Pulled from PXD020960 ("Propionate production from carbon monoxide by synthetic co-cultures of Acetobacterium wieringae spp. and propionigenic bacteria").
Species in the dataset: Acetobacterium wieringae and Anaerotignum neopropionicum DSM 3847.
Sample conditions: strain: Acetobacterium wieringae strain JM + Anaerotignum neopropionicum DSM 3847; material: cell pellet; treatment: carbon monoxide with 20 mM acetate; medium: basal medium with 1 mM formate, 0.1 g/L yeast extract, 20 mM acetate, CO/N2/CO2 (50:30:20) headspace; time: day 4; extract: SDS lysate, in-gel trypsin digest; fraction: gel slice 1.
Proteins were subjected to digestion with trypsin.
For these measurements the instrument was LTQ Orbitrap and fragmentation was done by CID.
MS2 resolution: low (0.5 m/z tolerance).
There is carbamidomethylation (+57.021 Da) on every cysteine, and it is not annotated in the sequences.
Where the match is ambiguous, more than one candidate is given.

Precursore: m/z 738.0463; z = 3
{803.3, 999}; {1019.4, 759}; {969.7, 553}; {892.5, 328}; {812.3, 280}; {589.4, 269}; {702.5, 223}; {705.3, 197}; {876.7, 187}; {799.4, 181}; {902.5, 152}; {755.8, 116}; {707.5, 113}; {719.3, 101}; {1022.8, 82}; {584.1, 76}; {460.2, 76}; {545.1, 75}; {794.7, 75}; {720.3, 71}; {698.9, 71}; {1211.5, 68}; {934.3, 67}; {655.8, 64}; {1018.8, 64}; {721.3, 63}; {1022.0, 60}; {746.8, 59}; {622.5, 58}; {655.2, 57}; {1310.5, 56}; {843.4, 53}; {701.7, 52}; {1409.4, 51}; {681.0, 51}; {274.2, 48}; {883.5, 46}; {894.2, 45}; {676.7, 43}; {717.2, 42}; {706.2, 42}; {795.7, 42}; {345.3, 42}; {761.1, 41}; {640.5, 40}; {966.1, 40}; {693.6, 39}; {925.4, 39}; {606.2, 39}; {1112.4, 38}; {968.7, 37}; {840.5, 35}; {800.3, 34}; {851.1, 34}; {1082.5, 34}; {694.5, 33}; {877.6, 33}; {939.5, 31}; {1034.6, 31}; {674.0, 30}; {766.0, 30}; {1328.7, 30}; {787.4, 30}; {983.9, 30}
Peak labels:
* 274.2 = y2+
* 345.3 = y3+
* 460.2 = y4+
* 589.4 = y5+
* 655.8 = b12++
* 702.5 = y6+
* 705.3 = b13++
* 707.5 = y13++
* 755.8 = b14++ or y14-NH3++
* 799.4 = b7+
* 800.3 = b7+ isotope
* 803.3 = y7+
* 812.3 = b15++
* 876.7 = b16++
* 892.5 = y16++
* 902.5 = y8+
* 969.7 = b18++
* 1019.4 = b19++
* 1211.5 = b11+
Suggested sequence: EIGEPCIPSEVVVTIEDAVR
Conf.: 0.99
Other contenders: none
Modifications: only the fixed ones
Error: +3.5 ppm
Intensity explained: 68%
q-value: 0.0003
Protein match: Carbamoyl phosphate synthase large chain (carB, A0A5D0WUA9)
Protein positions: 138-157
Protein's organism: Acetobacterium wieringae
Order not fixed by the main ion series: E1-E4, P5-I7, P8-V11